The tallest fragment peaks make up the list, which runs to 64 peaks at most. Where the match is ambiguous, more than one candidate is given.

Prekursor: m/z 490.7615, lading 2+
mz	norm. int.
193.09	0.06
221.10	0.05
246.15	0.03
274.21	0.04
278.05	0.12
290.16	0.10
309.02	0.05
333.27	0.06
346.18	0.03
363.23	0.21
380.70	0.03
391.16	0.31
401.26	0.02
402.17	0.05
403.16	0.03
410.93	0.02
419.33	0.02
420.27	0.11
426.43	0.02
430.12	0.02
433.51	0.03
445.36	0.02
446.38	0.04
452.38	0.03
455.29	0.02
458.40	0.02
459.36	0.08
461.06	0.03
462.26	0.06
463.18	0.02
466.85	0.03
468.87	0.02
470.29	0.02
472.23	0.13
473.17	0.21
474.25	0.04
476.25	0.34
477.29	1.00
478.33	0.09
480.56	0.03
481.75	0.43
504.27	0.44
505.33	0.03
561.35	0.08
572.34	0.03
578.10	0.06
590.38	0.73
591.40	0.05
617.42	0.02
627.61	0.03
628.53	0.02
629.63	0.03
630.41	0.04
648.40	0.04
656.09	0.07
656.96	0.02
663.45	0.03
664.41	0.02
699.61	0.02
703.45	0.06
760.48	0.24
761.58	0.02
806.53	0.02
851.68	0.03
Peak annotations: {"y2": 246.15, "y3": 333.27, "y4": 420.27, "y5": 477.29, "y6": 590.38, "y7": 703.45, "y8": 760.48, "b2": 221.10, "b3": 278.05, "b4": 391.16, "b5": 504.27, "b6": 561.35, "b7": 648.40, "b9": 806.53, "y5-H2O": 459.36, "y6-H2O": 572.34, "b7-H2O": 630.41, "a2": 193.09, "a4": 363.23, "precursor-H2O(2+)": 481.75, "y5 isotope": 478.33, "b5 isotope": 505.33, "y6 isotope": 591.40, "y8 isotope": 761.58}
Hits:
* GYGLLGSSAR, 99%
Modifications: none; Molecular formula: C42H69N13O14; Monoisotopic mass: 979.5087 Da; Precursor error: -0.3 ppm; Protein: A-type ATP synthase subunit D (atpD1, D4GZU8); Residues: 118-127; Protein's organism: Haloferax volcanii

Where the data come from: Sample organism: Haloferax volcanii. The study characterises the small RNA s479 of the halophilic archaeon Haloferax volcanii by comparing a s479 deletion strain with the wild type. Triplicate cultures of each strain were split into cytosolic and membrane fractions, and each fraction was analysed by label-free GeLC-MS/MS to find proteins under s479 control. Conditions of this sample: strain: H66; genotype: wild type; material: cells; extract: cytosolic fraction; medium: Hv-Ca medium with uracil; time: exponential phase (OD650 0.6-0.74). The peptides result from digestion with trypsin. The peptide ions were fragmented by CID; the mass spectrometer was LTQ Orbitrap Velos. Fragment tolerance: 0.5 m/z.